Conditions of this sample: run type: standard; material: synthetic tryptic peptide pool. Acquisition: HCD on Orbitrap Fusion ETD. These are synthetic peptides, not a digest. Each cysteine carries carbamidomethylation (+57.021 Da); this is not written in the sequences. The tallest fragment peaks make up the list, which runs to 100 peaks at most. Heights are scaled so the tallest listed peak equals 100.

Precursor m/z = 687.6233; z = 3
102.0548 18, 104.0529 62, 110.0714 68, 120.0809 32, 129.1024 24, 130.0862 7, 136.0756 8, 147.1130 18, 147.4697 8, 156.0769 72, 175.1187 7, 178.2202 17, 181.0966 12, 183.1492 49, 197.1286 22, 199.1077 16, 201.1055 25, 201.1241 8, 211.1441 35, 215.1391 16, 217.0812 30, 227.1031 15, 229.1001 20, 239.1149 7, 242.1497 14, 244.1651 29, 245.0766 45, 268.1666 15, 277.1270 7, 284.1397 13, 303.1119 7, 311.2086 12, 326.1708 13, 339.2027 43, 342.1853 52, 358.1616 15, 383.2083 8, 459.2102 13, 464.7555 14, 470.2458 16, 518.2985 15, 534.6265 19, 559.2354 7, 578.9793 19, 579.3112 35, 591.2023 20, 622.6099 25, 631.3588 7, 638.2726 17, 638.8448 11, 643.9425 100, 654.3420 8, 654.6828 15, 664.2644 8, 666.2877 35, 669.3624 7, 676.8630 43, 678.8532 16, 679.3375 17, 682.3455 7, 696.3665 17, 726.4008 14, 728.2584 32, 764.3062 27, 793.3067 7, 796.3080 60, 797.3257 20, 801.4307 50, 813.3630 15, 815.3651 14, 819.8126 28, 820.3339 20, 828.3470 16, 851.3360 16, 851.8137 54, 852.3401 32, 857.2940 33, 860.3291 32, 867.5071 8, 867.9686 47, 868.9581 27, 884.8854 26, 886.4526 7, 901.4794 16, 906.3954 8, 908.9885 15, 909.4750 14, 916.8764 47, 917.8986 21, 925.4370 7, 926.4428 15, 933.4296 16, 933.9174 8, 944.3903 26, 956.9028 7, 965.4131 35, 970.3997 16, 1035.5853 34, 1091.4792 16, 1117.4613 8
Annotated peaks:
156.0769  y1
303.1119  y2
591.2023  y4
728.2584  y5
857.2940  y6
970.3997  y7
1117.4613  y8
559.2354  y8^2
796.3080  y12^2
860.3291  y13^2
916.8764  y14^2
965.4131  y15^2
643.9425  y15^3
229.1001  b2
342.1853  b3
470.2458  b4
815.3651  b7
944.3903  b8
1091.4792  b9
239.1149  y2-CH4SO
664.2644  y5-CH4SO
793.3067  y6-CH4SO
906.3954  y7-CH4SO
764.3062  y12-CH4SO^2
828.3470  y13-CH4SO^2
851.3360  y13-H2O^2
851.8137  y13-NH3^2
884.8854  y14-CH4SO^2
956.9028  y15-NH3^2
201.1055  a2
666.2877  p-CH4SO^3
339.2027  internal PLQ
102.0548  immonium E
104.0529  immonium M
110.0714  immonium H
120.0809  immonium F
Suggested sequence: MPLQSEEEFIEHCQM[Oxidation]H
How sure: 50%
Runners-up: MPLQSEEEFLEHCQM[Oxidation]H (prob. 50%)
Leucine and isoleucine cannot be told apart here.